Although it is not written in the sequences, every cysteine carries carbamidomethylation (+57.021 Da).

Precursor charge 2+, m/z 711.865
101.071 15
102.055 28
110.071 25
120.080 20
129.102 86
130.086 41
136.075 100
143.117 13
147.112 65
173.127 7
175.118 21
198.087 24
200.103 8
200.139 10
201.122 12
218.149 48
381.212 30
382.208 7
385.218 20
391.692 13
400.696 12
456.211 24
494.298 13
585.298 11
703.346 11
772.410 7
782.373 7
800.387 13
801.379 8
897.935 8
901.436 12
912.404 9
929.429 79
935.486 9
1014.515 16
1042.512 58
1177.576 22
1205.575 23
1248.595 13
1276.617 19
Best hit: RLDAENTELYAK
ID confidence: 0.99
Molecular formula: C61H99N17O22
Calculated mass: 1421.7151 Da
Matched intensity: 82%
Bond coverage: 7 of 11
From protein: Uncharacterized protein (PTTT1_LOCUS24398, A0A8J9TDA9)
Taxon: Phaeodactylum tricornutum
Observed mass: 1421.715 Da
Marked peaks:
101.071 15 n/a
102.055 28 imm(E)
110.071 25 n/a
120.080 20 n/a
129.102 86 y1-H2O
130.086 41 y1-NH3
136.075 100 imm(Y)
143.117 13 n/a
147.112 65 y1
173.127 7 n/a
175.118 21 n/a
198.087 24 n/a
200.103 8 n/a
200.139 10 y2-H2O
201.122 12 y2-NH3
218.149 48 y2
381.212 30 y3
382.208 7 n/a
385.218 20 b3
391.692 13 b7-H2O^2
400.696 12 b7^2
456.211 24 b8-H2O^2
494.298 13 y4
585.298 11 b5
703.346 11 prec-NH3^2
772.410 7 n/a
782.373 7 b7-H2O
800.387 13 b7
801.379 8 n/a
897.935 8 n/a
901.436 12 a8
912.404 9 b8-NH3
929.429 79 b8
935.486 9 n/a
1014.515 16 a9
1042.512 58 b9
1177.576 22 a10
1205.575 23 b10
1248.595 13 y11-H2O
1276.617 19 b11

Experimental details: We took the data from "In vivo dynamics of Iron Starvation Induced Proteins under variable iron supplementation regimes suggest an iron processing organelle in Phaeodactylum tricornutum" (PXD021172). In terms of species, the sample is from Phaeodactylum tricornutum. Proteolytic enzyme: trypsin. Data were collected on Q Exactive Plus.